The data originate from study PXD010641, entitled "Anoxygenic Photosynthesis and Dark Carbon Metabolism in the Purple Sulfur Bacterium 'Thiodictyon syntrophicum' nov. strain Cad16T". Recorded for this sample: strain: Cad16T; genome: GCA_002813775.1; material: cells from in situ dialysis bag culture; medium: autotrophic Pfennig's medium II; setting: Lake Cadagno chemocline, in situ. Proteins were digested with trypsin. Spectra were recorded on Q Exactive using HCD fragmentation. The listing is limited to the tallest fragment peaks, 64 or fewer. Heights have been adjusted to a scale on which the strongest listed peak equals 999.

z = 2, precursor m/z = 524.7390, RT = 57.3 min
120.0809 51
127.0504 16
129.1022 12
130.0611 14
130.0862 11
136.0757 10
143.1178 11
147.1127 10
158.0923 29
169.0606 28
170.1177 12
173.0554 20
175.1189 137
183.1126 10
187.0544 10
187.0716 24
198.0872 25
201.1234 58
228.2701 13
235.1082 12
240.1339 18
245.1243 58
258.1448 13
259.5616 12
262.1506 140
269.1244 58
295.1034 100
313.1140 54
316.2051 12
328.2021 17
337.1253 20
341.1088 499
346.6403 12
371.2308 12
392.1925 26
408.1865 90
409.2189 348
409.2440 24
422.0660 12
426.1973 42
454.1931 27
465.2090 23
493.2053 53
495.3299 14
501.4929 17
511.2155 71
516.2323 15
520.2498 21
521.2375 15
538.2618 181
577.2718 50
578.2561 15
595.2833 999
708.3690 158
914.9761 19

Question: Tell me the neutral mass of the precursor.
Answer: 1047.463 Da, i.e. (m/z − 1.00728) × 2.

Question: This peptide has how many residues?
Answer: 10 amino acid residues.

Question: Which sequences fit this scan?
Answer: [Gln->pyro-Glu]-QGGDLGEFSR
Match confidence: 0.99

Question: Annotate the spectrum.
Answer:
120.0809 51 imm. F
127.0504 16 ?
129.1022 12 ?
130.0611 14 ?
130.0862 11 ?
136.0757 10 ?
143.1178 11 ?
147.1127 10 ?
158.0923 29 y1-NH3
169.0606 28 b2
170.1177 12 ?
173.0554 20 int(GD)
175.1189 137 y1
183.1126 10 ?
187.0544 10 ?
187.0716 24 int(GE)
198.0872 25 a3
201.1234 58 ?
228.2701 13 ?
235.1082 12 int(FS)
240.1339 18 ?
245.1243 58 y2-NH3
258.1448 13 ?
259.5616 12 ?
262.1506 140 y2
269.1244 58 ?
295.1034 100 ?
313.1140 54 a4
316.2051 12 ?
328.2021 17 ?
337.1253 20 ?
341.1088 499 b4
346.6403 12 ?
371.2308 12 ?
392.1925 26 y3-NH3
408.1865 90 ?
409.2189 348 y3
409.2440 24 ?
422.0660 12 ?
426.1973 42 a5
454.1931 27 b5
465.2090 23 ?
493.2053 53 b6-H2O
495.3299 14 ?
501.4929 17 ?
511.2155 71 b6
516.2323 15 ?
520.2498 21 y4-H2O
521.2375 15 y4-NH3
538.2618 181 y4
577.2718 50 y5-H2O
578.2561 15 y5-NH3
595.2833 999 y5
708.3690 158 y6
914.9761 19 ?

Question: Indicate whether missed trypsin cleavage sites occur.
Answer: None.

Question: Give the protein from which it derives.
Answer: peptidylprolyl isomerase (THSYN_23070, A0A2K8UH35), residues 249 to 258.